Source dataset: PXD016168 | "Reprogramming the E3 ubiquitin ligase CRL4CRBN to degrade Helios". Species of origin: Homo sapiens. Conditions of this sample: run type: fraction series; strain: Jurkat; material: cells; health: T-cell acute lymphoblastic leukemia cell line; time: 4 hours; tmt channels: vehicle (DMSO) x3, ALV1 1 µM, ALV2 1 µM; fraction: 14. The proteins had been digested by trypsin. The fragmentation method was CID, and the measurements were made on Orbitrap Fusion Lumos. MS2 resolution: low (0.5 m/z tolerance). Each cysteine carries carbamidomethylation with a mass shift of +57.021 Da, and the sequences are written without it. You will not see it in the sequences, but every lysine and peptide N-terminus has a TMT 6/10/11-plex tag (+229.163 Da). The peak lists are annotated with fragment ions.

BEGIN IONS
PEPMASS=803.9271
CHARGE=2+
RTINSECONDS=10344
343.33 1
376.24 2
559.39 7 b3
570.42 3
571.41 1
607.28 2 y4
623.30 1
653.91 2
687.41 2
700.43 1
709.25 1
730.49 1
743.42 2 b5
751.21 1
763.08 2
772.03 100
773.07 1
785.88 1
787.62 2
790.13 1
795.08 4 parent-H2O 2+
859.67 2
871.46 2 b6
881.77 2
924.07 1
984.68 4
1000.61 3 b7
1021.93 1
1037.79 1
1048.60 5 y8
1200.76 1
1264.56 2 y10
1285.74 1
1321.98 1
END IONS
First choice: ITDAIQEWVM[+15.9949]R - 90%
Modified residues: oxidation on M10 | Molecular formula: C68[13C]4H116N17[15N]O21S | Precursor mass error: +0.5 ppm | Share of listed intensity explained: 16% | Backbone bonds with an ion: 5 of 10 | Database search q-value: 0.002 | Species: Homo sapiens | Neutral mass: 1605.840 Da | Peptide ends: one end was not made by the enzyme